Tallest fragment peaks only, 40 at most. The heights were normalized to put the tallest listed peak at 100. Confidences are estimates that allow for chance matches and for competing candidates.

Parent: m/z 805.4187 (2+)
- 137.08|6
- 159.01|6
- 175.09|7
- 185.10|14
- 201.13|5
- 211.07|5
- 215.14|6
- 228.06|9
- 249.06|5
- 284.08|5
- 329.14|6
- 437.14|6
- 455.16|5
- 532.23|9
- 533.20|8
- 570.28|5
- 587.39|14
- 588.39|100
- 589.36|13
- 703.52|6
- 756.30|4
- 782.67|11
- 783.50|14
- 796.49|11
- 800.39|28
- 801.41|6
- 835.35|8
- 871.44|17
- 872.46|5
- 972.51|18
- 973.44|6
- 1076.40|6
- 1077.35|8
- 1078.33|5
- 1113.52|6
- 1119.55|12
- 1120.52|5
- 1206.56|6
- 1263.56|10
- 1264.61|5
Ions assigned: {"588.39": "y5", "800.39": "y7", "972.51": "y9", "871.44": "y8", "783.50": "y7-NH3", "185.10": "y1", "589.36": "y5 13C", "1119.55": "y10", "796.49": "prec-H2O 2+", "1263.56": "y12", "228.06": "b3-H2O", "801.41": "y7 13C", "159.01": "b2", "973.44": "y9 13C", "703.52": "y6", "1206.56": "y11", "329.14": "b4-H2O", "872.46": "y8 13C", "1264.61": "y12 13C", "570.28": "y5-H2O", "1120.52": "y10 13C"}
Peptide: ASSTGSFTAPDPGLK[Label:13C(6)15N(2)]R[Label:13C(6)15N(4)]
Confidence: 0.99
Other possibilities: none found
Modifications: a heavy SILAC label on K15 and a heavy SILAC label on R16 | Monoisotopic mass: 1608.8227 Da | Precursor error: +0.1 ppm | Matched intensity: 70% | Source protein: SURP and G-patch domain-containing protein 1 (SUGP1, Q8IWZ8) | Neutral mass: 1608.823 Da

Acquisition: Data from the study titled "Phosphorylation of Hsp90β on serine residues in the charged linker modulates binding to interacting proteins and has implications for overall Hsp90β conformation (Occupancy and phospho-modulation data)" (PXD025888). organism=Homo sapiens. The measurements were made on Orbitrap Fusion. Fragment m/z values are accurate only to about 0.5.